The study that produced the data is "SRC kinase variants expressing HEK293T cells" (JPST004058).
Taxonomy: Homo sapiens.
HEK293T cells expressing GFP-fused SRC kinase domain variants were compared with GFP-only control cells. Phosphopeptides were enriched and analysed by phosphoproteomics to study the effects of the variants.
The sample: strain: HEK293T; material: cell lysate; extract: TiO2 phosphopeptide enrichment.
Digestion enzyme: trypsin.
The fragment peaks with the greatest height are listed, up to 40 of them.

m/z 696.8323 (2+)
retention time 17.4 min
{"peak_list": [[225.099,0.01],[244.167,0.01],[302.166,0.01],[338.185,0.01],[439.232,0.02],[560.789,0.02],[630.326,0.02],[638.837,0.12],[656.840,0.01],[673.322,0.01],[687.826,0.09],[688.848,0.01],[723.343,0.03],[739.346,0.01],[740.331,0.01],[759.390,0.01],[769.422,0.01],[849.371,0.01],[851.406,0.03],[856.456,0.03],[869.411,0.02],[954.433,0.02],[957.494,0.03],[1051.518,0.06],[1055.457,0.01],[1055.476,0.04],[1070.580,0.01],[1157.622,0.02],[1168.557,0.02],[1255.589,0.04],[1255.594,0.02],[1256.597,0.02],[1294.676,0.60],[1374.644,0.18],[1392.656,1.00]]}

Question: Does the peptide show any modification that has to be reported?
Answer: Yes, it bears phosphorylation on S10.

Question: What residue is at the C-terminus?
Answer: That is lysine (K).

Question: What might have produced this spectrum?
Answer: HSLTSQSQIS[Phospho]PK - 98%

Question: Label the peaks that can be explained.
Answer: 1392.656 (parent), 687.826 (parent-H2O^2+), 1051.518 (b10-H3PO4), 1055.476 (y9), 851.406 (b8-H2O), 957.494 (y9-H3PO4), 856.456 (y8-H3PO4), 723.343 (b7-H2O), 1168.557 (y10), 1157.622 (y11-H3PO4), 439.232 (b4), 869.411 (b8), 954.433 (y8), 1256.597 (y11 iso1), 1255.594 (y11), 739.346 (y6), 849.371 (y7-H2O), 338.185 (b3), 1070.580 (y10-H3PO4), 244.167 (y2), 769.422 (y7-H3PO4), 225.099 (b2)

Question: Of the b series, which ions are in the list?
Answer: b2, b3, b4 and b8.

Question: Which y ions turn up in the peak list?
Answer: y2, y6, y8, y9, y10 and y11.